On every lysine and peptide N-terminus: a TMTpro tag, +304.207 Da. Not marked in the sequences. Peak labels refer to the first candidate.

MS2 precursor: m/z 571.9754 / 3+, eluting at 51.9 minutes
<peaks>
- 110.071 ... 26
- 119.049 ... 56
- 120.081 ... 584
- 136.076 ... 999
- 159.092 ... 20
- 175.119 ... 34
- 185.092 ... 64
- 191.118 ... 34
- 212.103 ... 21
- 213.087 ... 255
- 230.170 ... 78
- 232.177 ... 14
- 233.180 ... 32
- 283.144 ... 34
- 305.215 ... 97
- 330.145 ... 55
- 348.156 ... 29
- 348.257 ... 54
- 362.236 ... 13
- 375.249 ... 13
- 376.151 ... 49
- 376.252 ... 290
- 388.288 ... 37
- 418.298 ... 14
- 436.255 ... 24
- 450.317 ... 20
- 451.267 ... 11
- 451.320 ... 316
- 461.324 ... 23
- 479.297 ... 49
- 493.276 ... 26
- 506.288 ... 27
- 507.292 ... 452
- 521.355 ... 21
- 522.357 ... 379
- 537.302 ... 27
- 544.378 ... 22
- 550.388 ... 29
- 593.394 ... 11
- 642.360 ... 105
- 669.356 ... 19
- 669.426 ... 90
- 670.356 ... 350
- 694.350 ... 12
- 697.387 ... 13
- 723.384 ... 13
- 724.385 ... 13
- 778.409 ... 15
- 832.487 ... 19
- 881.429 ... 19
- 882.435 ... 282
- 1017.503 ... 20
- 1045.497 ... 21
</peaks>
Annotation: 451.320 is y1 +K, 522.357 is y2 +A, 669.426 is y3 +F, 832.487 is y4 +Y, 376.252 is b1 +A, 507.292 is b2 +M, 670.356 is b3 +Y, 882.435 is b5 +PD, 1045.497 is b6 +Y, 348.257 is a1, 479.297 is a2, 642.360 is a3, 1017.503 is a6, 185.092 is internal PD-28, 213.087 is internal PD, 376.151 is internal YPD, 120.081 is immonium F, 136.076 is immonium Y, 305.215 is whole tag
Proposed sequence: AMYPDYFAK
Reliability: high, 99%
Chemical formula: C69[13C]14H122N12[15N]4O20S
Intensity explained: 84%
Protein match: NADH dehydrogenase [ubiquinone] 1 beta subcomplex subunit 9 (NDUFB9, Q9Y6M9)
Organism: Homo sapiens
Observed mass: 1712.904 Da

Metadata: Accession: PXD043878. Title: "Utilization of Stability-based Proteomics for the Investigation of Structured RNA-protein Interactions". Origin (species): Homo sapiens. Experimental condition: strain: LNCaP; material: nuclear lysate. Cleaved with trypsin. Data were collected with HCD fragmentation on Orbitrap Exploris 480.